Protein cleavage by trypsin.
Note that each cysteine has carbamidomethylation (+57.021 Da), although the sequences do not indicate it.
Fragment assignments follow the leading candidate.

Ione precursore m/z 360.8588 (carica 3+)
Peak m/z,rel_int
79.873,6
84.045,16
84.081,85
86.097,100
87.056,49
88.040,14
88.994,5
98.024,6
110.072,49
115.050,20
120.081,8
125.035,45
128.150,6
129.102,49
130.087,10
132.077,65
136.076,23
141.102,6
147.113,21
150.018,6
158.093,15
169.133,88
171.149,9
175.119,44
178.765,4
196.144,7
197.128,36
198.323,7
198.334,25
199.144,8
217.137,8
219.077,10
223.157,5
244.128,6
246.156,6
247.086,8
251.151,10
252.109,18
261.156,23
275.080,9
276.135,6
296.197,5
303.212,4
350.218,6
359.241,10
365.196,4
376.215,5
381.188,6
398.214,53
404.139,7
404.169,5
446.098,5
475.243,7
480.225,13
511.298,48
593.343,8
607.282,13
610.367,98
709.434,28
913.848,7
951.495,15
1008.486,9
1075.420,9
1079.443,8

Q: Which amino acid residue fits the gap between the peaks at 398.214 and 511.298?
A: The spacing comes out at 113.084. That corresponds to leucine or isoleucine (L/I), residue mass 113.084.

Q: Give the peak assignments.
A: y1 +K (147.113), y2 +N (261.156), y3 +H (398.214), y4 +I (511.298), y5 +V (610.367), y6 +V (709.434), b2 +NC (275.080), y1-H2O (129.102), y1-NH3 (130.087), y2-NH3 (244.128), y3-NH3 (381.188), y5-NH3 (593.343), a1 (87.056), a2 (247.086), int PVV (296.197), int VIH (350.218), int IHN (365.196), imm(K-NH3) (84.081), imm(L/I) (86.097), imm(H) (110.072)

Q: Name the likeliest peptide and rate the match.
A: NCPVVIHNK
Confidence in the match: 99%

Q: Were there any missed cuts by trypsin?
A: Count: 0.

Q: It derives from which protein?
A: DUF4206 domain-containing protein (G4VNP8), residues 143 to 151.

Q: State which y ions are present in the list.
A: y1, y2, y3, y4, y5 and y6.